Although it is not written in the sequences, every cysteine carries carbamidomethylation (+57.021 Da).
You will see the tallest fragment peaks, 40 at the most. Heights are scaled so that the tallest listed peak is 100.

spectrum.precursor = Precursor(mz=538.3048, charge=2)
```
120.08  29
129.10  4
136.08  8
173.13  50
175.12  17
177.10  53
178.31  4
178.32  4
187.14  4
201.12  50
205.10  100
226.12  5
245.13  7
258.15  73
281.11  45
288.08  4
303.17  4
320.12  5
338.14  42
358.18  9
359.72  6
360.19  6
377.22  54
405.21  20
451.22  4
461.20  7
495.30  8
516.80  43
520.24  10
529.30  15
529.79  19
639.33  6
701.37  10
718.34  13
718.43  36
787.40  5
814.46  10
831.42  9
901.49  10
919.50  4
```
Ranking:
1. (+43.01)-GTRPFVISR: 40%
Observed mass: 1074.595 Da
Matched peaks:
imm. F 120.08
y1 175.12
y2-NH3 245.13
b3 358.18
y6^2 359.72
p-H2O^2 529.30
p-NH3^2 529.79
b6 701.37
y6 718.43
b7 814.46
b8 901.49

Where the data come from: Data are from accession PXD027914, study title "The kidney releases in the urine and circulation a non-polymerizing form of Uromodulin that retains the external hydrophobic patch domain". The material is from Homo sapiens. Protease: trypsin. Fragment ions were generated by HCD.